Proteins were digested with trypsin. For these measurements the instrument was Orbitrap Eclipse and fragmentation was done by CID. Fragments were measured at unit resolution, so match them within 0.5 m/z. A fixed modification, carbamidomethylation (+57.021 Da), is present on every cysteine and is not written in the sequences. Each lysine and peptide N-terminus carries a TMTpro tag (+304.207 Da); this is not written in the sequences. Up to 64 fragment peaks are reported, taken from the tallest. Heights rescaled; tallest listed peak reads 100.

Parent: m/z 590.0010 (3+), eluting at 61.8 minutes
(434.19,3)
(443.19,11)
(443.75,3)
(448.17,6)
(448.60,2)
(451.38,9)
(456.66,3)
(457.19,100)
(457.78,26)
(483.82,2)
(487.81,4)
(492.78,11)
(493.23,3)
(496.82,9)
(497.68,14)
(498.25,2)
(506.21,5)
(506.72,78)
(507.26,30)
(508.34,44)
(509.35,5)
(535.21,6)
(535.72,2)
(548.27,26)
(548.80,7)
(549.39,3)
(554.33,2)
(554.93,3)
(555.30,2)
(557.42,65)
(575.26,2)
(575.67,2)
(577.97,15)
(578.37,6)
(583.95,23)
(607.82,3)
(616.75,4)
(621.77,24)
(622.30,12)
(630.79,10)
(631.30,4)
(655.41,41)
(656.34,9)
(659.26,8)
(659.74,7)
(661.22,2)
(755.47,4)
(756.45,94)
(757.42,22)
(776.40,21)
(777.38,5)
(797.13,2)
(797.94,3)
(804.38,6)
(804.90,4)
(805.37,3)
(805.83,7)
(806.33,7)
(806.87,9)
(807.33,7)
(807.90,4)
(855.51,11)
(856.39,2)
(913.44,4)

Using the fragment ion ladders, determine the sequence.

At charge 3+, a precursor m/z of 590.0010 gives a neutral mass of 1766.981 Da.

y series, read from the C-terminus, starting from water plus a proton (19.018):
y1 451.38: +432.36 = K(+304.21)
y2 508.34: +56.96 = G
y3 655.41: +147.07 = F
y4 756.45: +101.04 = T
y5 855.51: +99.06 = V
Remainder from the last y ion to MH+: 912.48 = a gap, not read here

Reading the b ions from the N-terminus, with a proton (1.007) as the start:
b1 434.19: +433.18 = E with the terminal +304.21
b2 548.27: +114.08 = N
b4 776.40: +228.13 = a gap, perhaps D + L/I, or E + V, or M + P, or N + N
b5 913.44: +137.04 = H

These singly charged ions give only part of the sequence: EN<gap 228.13>HVTFGK.

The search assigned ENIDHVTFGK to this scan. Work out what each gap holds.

228.13 Da is ID, whose residues add up to 228.111.
The peptide's calculated mass is 1766.981 Da.

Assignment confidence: very high, 99%
Ions assigned: 434.19 is b(1), 451.38 is y(1), 457.19 is b(5)^2, 496.82 is y(6)^2, 506.72 is b(6)^2, 508.34 is y(2), 509.35 is y(2) iso1, 548.27 is b(2), 554.33 is y(7)^2, 557.42 is b(7)^2, 583.95 is parent-H2O^3, 621.77 is b(8)-H2O^2, 630.79 is b(8)^2, 655.41 is y(3), 656.34 is y(3) iso1, 756.45 is y(4), 757.42 is y(4) iso1, 776.40 is b(4), 777.38 is b(4) iso1, 855.51 is y(5), 856.39 is y(5) iso1, 913.44 is b(5)